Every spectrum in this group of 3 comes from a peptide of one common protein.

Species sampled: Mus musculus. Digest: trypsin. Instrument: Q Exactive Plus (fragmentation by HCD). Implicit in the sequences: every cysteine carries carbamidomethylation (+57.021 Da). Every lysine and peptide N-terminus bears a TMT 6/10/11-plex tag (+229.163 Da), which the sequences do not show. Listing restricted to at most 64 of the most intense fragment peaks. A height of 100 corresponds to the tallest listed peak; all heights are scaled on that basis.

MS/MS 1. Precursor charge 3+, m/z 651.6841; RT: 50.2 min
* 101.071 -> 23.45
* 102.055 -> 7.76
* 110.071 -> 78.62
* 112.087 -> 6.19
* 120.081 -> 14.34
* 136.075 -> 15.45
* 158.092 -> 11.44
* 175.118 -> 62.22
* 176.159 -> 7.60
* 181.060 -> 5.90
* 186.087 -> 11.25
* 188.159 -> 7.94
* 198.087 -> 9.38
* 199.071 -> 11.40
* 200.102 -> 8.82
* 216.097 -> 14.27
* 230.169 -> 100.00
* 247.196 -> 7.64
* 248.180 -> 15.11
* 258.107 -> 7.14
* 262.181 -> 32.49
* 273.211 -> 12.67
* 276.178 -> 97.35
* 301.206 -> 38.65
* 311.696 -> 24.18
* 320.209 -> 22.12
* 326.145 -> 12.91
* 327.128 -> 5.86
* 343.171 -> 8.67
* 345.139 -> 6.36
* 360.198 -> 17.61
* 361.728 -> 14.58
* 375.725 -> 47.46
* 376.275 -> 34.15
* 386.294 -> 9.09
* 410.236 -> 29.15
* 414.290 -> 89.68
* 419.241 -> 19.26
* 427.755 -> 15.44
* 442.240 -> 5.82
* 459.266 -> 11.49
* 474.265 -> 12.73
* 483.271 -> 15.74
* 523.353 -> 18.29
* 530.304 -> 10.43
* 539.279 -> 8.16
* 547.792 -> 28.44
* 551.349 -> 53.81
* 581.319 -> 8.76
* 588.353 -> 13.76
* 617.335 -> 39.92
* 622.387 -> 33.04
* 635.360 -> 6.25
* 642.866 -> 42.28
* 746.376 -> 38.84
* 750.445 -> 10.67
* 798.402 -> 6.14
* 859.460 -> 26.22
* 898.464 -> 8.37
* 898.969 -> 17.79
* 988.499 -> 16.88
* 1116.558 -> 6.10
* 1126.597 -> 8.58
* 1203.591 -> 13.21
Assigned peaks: imm Q = 101.071, imm E = 102.055, imm H = 110.071, imm R-17 = 112.087, y1-17 = 158.092, y1 = 175.118, internal-GQ = 186.087, internal-QS-18 = 198.087, internal-AQ = 200.102, internal-QS = 216.097, whole tag = 230.169, internal-QE = 258.107, a1 = 273.211, b3(2+) = 276.178, b1 = 301.206, b4(2+) = 311.696, internal-SQE-18 = 327.128, y3-17 = 343.171, internal-SQE = 345.139, y3 = 360.198, b5(2+) = 375.725, a2 = 386.294, b6-18(2+) = 410.236, b2 = 414.290, b6(2+) = 419.241, y4-17 = 442.240, y4 = 459.266, b7-18(2+) = 474.265, b7(2+) = 483.271, a3 = 523.353, y5 = 530.304, b8-17(2+) = 539.279, b8(2+) = 547.792, b3 = 551.349, y6 = 617.335, b4 = 622.387, y7 = 746.376, b5 = 750.445, y8 = 859.460, y9 = 988.499, y10 = 1116.558, y11 = 1203.591
Ranking:
- ALHAQSQELESAVGQR [0.99]

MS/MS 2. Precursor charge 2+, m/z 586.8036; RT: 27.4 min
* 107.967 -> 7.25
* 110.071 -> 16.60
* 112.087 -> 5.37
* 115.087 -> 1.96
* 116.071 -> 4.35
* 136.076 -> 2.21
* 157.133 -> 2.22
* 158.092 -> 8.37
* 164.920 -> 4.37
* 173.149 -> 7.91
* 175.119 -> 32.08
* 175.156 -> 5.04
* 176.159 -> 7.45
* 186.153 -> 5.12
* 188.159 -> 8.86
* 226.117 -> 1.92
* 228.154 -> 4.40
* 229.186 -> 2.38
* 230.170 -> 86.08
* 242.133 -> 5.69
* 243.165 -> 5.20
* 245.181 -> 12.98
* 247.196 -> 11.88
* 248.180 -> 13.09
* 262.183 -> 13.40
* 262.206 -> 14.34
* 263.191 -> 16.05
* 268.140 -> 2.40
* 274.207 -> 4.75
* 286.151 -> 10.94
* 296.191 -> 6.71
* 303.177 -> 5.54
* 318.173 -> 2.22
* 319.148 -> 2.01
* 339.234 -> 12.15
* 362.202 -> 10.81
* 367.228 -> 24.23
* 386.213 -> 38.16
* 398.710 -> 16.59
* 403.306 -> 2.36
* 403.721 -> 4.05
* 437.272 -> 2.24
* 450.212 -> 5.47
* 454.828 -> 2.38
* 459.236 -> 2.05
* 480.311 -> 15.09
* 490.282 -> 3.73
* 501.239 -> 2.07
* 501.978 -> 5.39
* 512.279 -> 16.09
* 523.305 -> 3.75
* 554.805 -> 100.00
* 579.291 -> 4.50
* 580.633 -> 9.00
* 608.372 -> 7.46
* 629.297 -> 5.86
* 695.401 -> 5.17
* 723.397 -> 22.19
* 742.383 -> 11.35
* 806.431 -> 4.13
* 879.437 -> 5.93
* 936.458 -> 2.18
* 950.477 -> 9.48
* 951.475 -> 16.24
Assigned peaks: imm H = 110.071, imm R-17 = 112.087, y1-17 = 158.092, y1 = 175.119, whole tag = 230.170, y2-17 = 286.151, y2 = 303.177, a1 = 339.234, b4(2+) = 362.202, b1 = 367.228, y3-64 = 386.213, y3 = 450.212, b2 = 480.311, y4-64 = 501.239, parent-64(2+) = 554.805, b3 = 608.372, y5-64 = 629.297, a4 = 695.401, b4 = 723.397, y6-64 = 742.383, b5-64 = 806.431
Ranking:
- HLQDM[+15.9949]QR [0.98]

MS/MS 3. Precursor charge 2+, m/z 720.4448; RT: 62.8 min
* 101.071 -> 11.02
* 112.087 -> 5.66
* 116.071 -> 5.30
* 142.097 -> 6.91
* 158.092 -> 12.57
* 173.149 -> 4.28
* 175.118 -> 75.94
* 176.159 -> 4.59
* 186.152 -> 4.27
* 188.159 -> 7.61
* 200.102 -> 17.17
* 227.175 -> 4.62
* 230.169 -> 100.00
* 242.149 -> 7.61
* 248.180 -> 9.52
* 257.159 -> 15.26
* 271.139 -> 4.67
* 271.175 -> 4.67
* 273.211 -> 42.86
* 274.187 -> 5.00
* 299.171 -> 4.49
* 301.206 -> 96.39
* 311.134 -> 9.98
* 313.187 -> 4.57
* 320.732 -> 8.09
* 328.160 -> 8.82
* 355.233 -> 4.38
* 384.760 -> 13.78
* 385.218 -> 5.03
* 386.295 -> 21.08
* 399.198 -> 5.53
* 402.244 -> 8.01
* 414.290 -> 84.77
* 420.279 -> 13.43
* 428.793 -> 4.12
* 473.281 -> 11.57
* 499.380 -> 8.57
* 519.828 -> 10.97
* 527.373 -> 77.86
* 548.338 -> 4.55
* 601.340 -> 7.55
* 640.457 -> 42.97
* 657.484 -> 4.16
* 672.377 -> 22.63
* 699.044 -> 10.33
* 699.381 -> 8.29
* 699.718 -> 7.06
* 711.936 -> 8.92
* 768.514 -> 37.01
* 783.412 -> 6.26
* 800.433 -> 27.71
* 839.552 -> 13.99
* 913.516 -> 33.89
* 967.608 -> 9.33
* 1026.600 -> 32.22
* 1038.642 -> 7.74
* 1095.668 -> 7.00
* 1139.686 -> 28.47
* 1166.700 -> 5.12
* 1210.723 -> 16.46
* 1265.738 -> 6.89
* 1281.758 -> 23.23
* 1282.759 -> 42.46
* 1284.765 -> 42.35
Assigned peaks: imm Q = 101.071, imm R-17 = 112.087, y1-17 = 158.092, y1 = 175.118, internal-QA = 200.102, internal-LL = 227.175, whole tag = 230.169, internal-LQ = 242.149, y2-17 = 257.159, internal-AQA = 271.139, a1 = 273.211, y2 = 274.187, internal-AGAV = 299.171, b1 = 301.206, internal-LQA = 313.187, internal-QAQ = 328.160, internal-LLQ = 355.233, y4-17 = 385.218, a2 = 386.295, internal-QAQA = 399.198, y4 = 402.244, b2 = 414.290, y5 = 473.281, a3 = 499.380, b3 = 527.373, y6 = 601.340, b4 = 640.457, y7 = 672.377, parent-17(2+) = 711.936, b5 = 768.514, y8-17 = 783.412, y8 = 800.433, b6 = 839.552, y9 = 913.516, b7 = 967.608, y10 = 1026.600, b8 = 1038.642, b9 = 1095.668, y11 = 1139.686, b10 = 1166.700
Ranking:
- ALLLQAQAGAVR [0.99]

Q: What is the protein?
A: HAUS augmin-like complex subunit 5 (Haus5, Q9D786).

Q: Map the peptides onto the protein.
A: ALLLQAQAGAVR (126-137), HLQDMQR (156-162), ALHAQSQELESAVGQR (357-372).

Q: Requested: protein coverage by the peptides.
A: Of the 619 residues in the protein, the peptides cover 35, or 6%.